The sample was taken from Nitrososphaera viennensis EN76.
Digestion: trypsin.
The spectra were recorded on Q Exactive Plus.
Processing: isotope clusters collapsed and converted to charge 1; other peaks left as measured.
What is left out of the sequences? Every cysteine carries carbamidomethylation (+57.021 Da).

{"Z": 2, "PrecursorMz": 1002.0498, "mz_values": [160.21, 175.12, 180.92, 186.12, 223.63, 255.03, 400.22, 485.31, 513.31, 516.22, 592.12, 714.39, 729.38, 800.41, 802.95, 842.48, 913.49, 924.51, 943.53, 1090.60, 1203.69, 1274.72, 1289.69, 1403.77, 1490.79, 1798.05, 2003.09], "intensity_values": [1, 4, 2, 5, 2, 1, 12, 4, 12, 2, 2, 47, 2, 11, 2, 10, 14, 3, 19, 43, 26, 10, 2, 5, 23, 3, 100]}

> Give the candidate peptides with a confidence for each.
VGKDLSEAIFTKPNNTIR (99%)

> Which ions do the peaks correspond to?
175.12 y1
186.12 GK internal
400.22 b4
485.31 a5
513.31 b5
714.39 y6
729.38 b7
800.41 b8
842.48 y7
913.49 b9
943.53 y8
1090.60 y9
1203.69 y10
1274.72 y11
1403.77 y12
1490.79 y13
2003.09 parent

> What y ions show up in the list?
y1, y6, y7, y8, y9, y10, y11, y12 and y13.